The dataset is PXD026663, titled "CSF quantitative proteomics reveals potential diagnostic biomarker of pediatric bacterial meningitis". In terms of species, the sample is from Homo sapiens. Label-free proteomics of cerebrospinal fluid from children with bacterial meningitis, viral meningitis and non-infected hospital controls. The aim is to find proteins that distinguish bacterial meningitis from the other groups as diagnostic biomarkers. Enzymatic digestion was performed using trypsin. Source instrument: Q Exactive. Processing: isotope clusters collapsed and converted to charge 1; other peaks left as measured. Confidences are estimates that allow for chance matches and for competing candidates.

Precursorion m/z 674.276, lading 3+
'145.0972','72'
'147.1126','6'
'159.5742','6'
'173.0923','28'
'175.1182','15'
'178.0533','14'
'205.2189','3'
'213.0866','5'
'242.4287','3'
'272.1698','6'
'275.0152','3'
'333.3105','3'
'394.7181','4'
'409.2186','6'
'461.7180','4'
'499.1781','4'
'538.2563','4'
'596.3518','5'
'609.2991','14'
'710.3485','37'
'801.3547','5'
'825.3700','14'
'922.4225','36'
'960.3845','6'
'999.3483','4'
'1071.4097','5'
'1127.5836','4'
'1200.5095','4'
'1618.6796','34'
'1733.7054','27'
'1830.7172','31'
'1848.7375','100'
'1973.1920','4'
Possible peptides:
- TADDGC[Carbamidomethyl]LENTPDTAEFSR and a sodium ion in place of a proton (+21.982 Da), position not fixed by the fragments (prob. 90%)
Protein match: Neuroendocrine protein 7B2 (SCG5, P05408); Protein positions: 125-142; Taxon: Homo sapiens; Measured neutral mass: 2019.806 Da
Marked peaks: 175.12: y1+, 409.22: y3+, 538.26: y4+, 609.30: y5+, 710.35: y6+, 825.37: y7+, 922.42: y8+, 461.72: y8++, 1618.68: y14+, 1733.71: y15+, 1848.74: y16+, 960.38: y17++, 173.09: b2+, 1830.72: y16-H2O+, 145.10: a2+, 213.09: PD internal